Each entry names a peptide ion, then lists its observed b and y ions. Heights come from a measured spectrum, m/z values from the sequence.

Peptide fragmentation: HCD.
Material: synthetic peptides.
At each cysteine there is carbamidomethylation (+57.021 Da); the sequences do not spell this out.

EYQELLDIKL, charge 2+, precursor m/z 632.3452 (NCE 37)
132.102	7	y1
260.197	100	y2
293.113	4	b2
373.281	32	y3
421.172	11	b3
488.308	21	y4
550.214	4	b4
601.392	19	y5
714.476	12	y6
843.519	8	y7
971.577	6	y8

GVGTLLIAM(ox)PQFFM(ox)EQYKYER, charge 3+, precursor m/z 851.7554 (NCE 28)
157.097	19	b2
175.119	37	y1
214.119	11	b3
304.162	8	y2
315.166	24	b4
428.250	18	b5
467.225	14	y3
541.334	18	b6
595.320	9	y4
654.419	6	b7
725.456	4	b8
758.383	9	y5
841.388	100	y12++
886.442	10	y6
914.905	16	y13++
950.424	42	y14++
1006.966	39	y15++
1015.484	5	y7
1063.508	22	y16++
1681.768	10	y12

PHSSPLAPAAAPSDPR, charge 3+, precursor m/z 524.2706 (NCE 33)
175.119	5	y1
205.095	1	b4++
235.119	8	b2
253.622	2	b5++
272.172	100	y2
286.145	9	y5++
310.164	1	b6++
321.664	1	y6++
322.151	1	b3
345.682	6	b7++
387.199	1	y3
394.208	19	b8++
409.183	7	b4
429.727	10	b9++
441.227	6	y9++
465.246	5	b10++
474.231	3	y4
506.236	3	b5
549.291	1	b12++
571.283	30	y5
619.320	10	b6
642.321	10	y6
690.357	31	b7
713.358	13	y7
784.395	6	y8
787.410	1	b8
881.448	6	y9
929.484	4	b10
1000.521	3	b11

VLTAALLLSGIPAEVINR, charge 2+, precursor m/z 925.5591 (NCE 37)
175.119	22	y1
213.160	18	b2
289.162	9	y2
314.207	9	b3
385.245	5	b4
402.246	10	y3
456.282	35	b5
501.314	25	y4
569.366	29	b6
630.357	4	y5
682.450	12	b7
701.394	3	y6
798.447	100	y7
911.531	14	y8
968.552	63	y9
1055.584	83	y10
1168.668	57	y11
1281.753	34	y12
1394.837	14	y13
1465.874	6	y14
1536.911	2	y15